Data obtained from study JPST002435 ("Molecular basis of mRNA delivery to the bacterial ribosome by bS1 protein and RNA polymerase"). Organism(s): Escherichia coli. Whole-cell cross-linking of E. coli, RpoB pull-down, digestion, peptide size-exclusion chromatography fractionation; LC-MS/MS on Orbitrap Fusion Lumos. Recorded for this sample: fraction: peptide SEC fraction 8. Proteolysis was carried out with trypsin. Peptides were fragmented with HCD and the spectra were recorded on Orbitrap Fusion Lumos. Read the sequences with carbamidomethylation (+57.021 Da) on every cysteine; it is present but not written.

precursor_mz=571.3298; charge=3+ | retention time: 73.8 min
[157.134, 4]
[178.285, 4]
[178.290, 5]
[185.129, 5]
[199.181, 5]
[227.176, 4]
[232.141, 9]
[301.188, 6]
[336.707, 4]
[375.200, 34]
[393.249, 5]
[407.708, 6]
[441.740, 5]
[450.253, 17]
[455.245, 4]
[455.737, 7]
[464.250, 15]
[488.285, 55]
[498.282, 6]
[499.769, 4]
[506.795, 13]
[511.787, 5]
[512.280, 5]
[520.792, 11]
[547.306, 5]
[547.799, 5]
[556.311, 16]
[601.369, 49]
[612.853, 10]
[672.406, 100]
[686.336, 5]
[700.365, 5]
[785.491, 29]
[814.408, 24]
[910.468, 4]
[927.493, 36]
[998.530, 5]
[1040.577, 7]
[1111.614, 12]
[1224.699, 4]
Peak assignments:
y2	232.141
y3	375.200
y4	488.285
y5	601.369
y5++	301.188
y6	672.406
y6++	336.707
y7	785.491
y7++	393.249
b7	700.365
b8	814.408
b8++	407.708
b9	927.493
b9++	464.250
b10	1040.577
b10++	520.792
b11	1111.614
b11++	556.311
b12	1224.699
b12++	612.853
b9-NH3	910.468
b9-H2O++	455.245
b9-NH3++	455.737
b10-H2O++	511.787
b10-NH3++	512.280
b11-H2O++	547.306
b11-NH3++	547.799
int(LA-CO)	157.134
int(LA)	185.129
int(LL-CO)	199.181
int(LL)	227.176
What it could be: {"LKGNTGENLLALLE[+14.0157]GR": "probable, 90%"}
PTMs: methylation on E14; Calculated monoisotopic mass: 1710.9628 Da; Share of listed intensity explained: 88%; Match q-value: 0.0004